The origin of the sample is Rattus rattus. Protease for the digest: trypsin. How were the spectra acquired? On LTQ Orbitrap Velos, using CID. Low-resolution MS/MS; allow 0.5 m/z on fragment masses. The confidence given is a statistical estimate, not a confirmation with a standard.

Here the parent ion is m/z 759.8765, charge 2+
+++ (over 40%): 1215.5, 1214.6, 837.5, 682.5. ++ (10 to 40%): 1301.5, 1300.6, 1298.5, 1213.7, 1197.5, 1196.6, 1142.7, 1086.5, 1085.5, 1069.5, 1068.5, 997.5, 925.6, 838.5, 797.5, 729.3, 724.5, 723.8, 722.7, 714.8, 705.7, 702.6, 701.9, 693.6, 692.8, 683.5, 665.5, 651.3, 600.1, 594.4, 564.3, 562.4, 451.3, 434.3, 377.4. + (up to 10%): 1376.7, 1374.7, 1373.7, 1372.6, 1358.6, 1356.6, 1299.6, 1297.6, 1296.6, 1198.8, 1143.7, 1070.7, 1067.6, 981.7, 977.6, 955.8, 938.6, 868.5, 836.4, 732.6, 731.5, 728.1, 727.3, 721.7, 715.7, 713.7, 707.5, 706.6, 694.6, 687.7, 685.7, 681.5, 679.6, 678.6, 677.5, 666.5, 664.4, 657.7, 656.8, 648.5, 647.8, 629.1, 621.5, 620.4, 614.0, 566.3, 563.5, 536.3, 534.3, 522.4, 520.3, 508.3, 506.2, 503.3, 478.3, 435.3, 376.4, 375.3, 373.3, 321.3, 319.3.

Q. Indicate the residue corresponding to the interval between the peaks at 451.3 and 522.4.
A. The gap comes to 71.1. The residue that fits is alanine (A), residue mass 71.0.

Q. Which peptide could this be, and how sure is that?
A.
1. [+304.2054]-EC[+57.0215]GADC[+57.0215]AK[+304.2054] (0.99)

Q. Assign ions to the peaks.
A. 434.3 (b1), 435.3 (b1 isotope), 451.3 (y1), 522.4 (y2), 566.3 (a2), 594.4 (b2), 651.3 (b3), 664.4 (y3-H2O), 682.5 (y3), 683.5 (y3 isotope), 797.5 (y4), 837.5 (b5), 838.5 (b5 isotope), 868.5 (y5), 925.6 (y6), 997.5 (b6), 1067.6 (y7-H2O), 1068.5 (b7), 1069.5 (b7 isotope), 1085.5 (y7), 1086.5 (y7 isotope)

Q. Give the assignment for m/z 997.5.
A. The peak at m/z 997.5 is the ion b6, which here means the first 6 residues (ECGADC), charge 1+.